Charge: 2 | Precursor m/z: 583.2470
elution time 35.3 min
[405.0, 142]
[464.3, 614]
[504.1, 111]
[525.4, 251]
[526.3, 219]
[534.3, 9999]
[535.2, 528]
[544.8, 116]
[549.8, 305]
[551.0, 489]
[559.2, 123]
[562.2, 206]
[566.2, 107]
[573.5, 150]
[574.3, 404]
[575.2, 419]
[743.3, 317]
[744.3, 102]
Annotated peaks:
* 743.3 = y_7
* 464.3 = y_9^2
* 534.3 = parent-98^2
* 574.3 = parent-18^2
* 744.3 = y_7 13C
Best candidate: AS[+79.9663]PSPSPSEAR, probability 0.75; or ASPS[+79.9663]PSPSEAR, probability 0.15
These differ only in where the modification sits.
From protein: Proline-rich transmembrane protein 2 (Prrt2, E9PUL5)
Residues: 97-107
Neutral mass: 1164.479 Da

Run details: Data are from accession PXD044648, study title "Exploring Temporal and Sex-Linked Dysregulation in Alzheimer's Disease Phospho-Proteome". The sample under study is from Mus musculus. The sample: material: hippocampus; time: 9 months of age; extract: TiO2-enriched phosphopeptides. Protein cleavage by trypsin. Which instrument and fragmentation? LTQ Orbitrap Elite and CID. Fragments were measured at unit resolution, so match them within 0.5 m/z.